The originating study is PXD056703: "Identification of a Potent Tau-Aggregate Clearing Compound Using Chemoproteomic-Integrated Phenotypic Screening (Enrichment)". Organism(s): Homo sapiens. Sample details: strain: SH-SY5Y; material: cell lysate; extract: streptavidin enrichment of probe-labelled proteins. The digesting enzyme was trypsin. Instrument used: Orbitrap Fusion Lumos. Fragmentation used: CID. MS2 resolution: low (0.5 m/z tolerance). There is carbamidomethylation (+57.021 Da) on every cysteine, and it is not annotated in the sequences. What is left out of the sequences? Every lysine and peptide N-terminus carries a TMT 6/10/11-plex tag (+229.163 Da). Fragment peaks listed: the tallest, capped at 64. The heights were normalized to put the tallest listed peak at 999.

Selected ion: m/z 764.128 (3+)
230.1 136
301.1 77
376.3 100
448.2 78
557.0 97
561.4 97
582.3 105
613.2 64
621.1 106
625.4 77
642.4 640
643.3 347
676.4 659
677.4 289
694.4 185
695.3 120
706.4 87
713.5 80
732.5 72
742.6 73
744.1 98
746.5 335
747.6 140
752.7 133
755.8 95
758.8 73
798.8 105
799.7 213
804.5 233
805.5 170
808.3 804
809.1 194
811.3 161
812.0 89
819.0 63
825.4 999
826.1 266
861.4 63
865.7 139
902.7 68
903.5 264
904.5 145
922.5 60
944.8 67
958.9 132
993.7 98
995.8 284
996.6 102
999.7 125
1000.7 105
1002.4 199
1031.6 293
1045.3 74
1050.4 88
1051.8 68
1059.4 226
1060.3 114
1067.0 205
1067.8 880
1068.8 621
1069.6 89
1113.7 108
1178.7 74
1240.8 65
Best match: AFLDQVFQLKPGLSLR (almost certain, 99%)
Cleavages seen: 12 of 15 | Source protein: Guanine nucleotide exchange factor C9orf72 (C9orf72, Q96LT7) | Protein's organism: Homo sapiens | Precursor neutral mass: 2289.362 Da
Assignments:
mz,ion
642.4,y6
999.7,y7
557.0,y8++
1240.8,y9
621.1,y9++
694.4,y10++
744.1,y11++
808.3,y12++
865.7,y13++
922.5,y14++
995.8,y15++
301.1,b1
448.2,b2
561.4,b3
676.4,b4
804.5,b5
903.5,b6
1178.7,b8
825.4,b10++
958.9,b13++
1002.4,b14++
625.4,y6-NH3
1050.4,b7 or b15-NH3++
643.3,y6 isotope
677.4,b4 isotope
904.5,b6 isotope